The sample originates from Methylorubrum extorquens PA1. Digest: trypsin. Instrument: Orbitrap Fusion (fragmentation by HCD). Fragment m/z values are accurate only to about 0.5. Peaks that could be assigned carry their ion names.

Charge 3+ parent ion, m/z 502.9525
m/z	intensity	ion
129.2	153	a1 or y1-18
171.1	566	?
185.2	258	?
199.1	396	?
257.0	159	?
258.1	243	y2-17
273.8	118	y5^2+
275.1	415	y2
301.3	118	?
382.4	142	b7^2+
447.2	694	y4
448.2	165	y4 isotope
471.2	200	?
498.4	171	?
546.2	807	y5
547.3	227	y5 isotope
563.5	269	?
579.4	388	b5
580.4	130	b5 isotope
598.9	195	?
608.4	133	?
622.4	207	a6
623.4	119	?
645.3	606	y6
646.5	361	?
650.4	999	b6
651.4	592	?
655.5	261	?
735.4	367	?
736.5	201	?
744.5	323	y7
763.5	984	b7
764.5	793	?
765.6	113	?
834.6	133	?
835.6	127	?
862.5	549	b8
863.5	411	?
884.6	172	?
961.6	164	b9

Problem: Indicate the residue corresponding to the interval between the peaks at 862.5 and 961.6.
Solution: The match is valine (V): gap 99.1, residue mass 99.1.

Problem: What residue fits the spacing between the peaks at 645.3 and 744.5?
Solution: Peak-to-peak difference 99.2; matches valine (V), residue mass 99.1.

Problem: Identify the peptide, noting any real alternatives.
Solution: RFGFAALVVVGDQK
Match probability: 99%